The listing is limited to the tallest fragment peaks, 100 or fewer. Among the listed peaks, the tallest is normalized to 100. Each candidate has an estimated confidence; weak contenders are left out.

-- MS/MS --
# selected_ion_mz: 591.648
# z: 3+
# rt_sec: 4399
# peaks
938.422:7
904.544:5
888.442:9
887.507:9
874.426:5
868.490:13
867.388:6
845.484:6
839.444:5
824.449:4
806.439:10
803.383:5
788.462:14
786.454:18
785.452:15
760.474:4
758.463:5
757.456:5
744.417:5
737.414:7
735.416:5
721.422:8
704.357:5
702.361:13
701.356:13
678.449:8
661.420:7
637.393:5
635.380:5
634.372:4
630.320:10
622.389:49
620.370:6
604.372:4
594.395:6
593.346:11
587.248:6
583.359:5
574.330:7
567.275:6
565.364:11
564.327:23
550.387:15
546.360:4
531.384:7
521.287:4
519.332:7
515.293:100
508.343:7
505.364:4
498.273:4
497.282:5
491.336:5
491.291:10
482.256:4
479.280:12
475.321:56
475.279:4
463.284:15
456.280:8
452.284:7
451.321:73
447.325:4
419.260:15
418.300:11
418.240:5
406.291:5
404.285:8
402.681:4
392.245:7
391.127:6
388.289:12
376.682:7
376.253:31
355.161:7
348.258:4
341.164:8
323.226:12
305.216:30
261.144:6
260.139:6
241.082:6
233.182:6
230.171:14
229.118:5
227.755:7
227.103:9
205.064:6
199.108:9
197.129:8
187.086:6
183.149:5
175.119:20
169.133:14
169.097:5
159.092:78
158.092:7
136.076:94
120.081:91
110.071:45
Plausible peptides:
#1 [TMTpro]-AVFYTWADPVGSR (prob. 0.99)
PTMs: a TMTpro tag on the N-terminus | Formula: C77[13C]7H122N18[15N]2O22 | Calculated mass: 1771.9218 Da | Explained intensity: 49% | Bonds covered: 9 of 12 | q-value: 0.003 | Protein match: Intermembrane lipid transfer protein VPS13A (VPS13A, Q96RL7)
Identified fragments:
y5	515.293
imm(Y)	136.076
imm(F)	120.081
imm(W)	159.092
b2	475.321
b3	622.389
b1	376.253
whole tag	305.216
y1	175.119
b4	785.452
PV-CO internal	169.133
y7	701.356
b5-H2O	868.490
y6	630.320
PV internal	197.129
y1-NH3	158.092
a3	594.395
y10-H2O++	567.275
y5-H2O	497.282
y4	418.240
a4	757.456
a2	447.325
a1	348.258
b3-H2O	604.372

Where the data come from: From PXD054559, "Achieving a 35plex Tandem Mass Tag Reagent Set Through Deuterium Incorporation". The sample comes from Homo sapiens. Proteolytic enzyme: trypsin. Ion dissociation was performed by HCD.